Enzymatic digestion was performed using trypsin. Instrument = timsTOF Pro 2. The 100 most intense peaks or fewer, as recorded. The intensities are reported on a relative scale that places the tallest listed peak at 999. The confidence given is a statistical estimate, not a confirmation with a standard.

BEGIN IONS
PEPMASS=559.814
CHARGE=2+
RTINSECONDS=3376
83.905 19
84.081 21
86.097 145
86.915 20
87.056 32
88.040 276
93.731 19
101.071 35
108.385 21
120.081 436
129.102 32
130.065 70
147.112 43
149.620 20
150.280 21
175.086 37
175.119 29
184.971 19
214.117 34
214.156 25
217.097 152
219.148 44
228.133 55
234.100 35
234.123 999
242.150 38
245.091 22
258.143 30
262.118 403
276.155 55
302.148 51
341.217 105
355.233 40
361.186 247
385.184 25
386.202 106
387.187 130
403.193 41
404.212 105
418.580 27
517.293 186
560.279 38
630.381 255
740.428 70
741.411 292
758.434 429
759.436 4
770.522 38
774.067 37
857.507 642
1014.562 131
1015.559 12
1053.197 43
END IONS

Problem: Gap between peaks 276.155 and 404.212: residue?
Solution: gap=128.057; residue=glutamine (Q); residue mass=128.059

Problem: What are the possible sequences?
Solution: NFVQLLQEK (very high, 99%)

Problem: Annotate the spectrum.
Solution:
Imm-K-NH3: 84.081
Imm-L/I: 86.097
a1: 87.056
Imm-Q: 101.071
Imm-F: 120.081
y1-H2O: 129.102
y1: 147.112
QL-CO internal: 214.156
VQ internal: 228.133
a2: 234.123
QL internal: 242.150
b2-NH3: 245.091
y2-H2O: 258.143
b2: 262.118
y2: 276.155
VQL internal: 341.217
QLL internal: 355.233
b3: 361.186
y3-H2O: 386.202
y3-NH3: 387.187
y3: 404.212
y4: 517.293
y5: 630.381
y6-H2O: 740.428
y6-NH3: 741.411
y6: 758.434
y6 isotope: 759.436
y7: 857.507

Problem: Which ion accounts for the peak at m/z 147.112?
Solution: At m/z 147.112: y1, corresponding to the last residue (K), charge 1+.

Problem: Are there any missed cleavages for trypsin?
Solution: Missed sites: 0.

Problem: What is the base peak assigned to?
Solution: m/z 234.123 = a2; the first 2 residues (NF), charge 1+, minus CO.